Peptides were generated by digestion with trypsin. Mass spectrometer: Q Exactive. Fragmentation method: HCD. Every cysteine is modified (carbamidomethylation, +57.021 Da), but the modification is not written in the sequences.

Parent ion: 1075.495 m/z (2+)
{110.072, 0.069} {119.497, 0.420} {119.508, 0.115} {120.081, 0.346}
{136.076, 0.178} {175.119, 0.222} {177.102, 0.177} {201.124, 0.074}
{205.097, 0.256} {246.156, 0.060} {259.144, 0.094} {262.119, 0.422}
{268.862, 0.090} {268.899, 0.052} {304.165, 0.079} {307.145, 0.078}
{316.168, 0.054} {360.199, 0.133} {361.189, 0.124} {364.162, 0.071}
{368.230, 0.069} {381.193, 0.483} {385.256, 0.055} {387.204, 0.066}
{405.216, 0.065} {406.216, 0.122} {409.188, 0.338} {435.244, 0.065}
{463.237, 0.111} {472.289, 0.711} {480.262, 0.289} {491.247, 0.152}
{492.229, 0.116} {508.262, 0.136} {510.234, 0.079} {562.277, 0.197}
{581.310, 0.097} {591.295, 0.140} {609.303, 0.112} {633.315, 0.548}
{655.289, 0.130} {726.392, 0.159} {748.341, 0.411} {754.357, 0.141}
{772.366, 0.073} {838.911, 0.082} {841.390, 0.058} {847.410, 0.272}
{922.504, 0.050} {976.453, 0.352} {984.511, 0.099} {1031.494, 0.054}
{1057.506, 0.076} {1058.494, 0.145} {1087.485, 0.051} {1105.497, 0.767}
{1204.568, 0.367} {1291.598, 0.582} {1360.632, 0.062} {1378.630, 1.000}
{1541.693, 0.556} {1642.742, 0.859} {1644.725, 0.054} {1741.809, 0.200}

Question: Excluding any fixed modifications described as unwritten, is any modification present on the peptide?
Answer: No, none.

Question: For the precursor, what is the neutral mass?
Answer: First m/z − 1.00728, then × 2: 2148.975 Da.

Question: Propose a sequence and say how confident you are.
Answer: GFGFVTYSSVEEVDAAMNAR (prob. 0.99)

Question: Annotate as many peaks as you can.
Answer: 120.081 is F immonium | 136.076 is Y immonium | 175.119 is y1 | 177.102 is a2 | 201.124 is internal VT | 205.097 is b2 | 246.156 is y2 | 262.119 is b3 | 304.165 is internal GFV | 360.199 is y3 | 381.193 is a4 | 405.216 is internal GFVT | 409.188 is b4 | 562.277 is y5 | 581.310 is a6 | 591.295 is b6-H2O | 609.303 is b6 | 633.315 is y6 | 748.341 is y7 | 754.357 is b7-H2O | 772.366 is b7 | 841.390 is b8-H2O | 847.410 is y8 | 976.453 is y9 | 1087.485 is y10-H2O | 1105.497 is y10 | 1204.568 is y11 | 1291.598 is y12 | 1378.630 is y13 | 1541.693 is y14 | 1642.742 is y15 | 1741.809 is y16

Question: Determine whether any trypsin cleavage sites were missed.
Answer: No site was missed.

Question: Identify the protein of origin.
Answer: Heteroous nuclear ribonucleoprotein A1 (HNRNPA1, A0A8V0ZRC6, Gallus gallus), residues 56 to 75 (not unique: other genes encoding it, 1).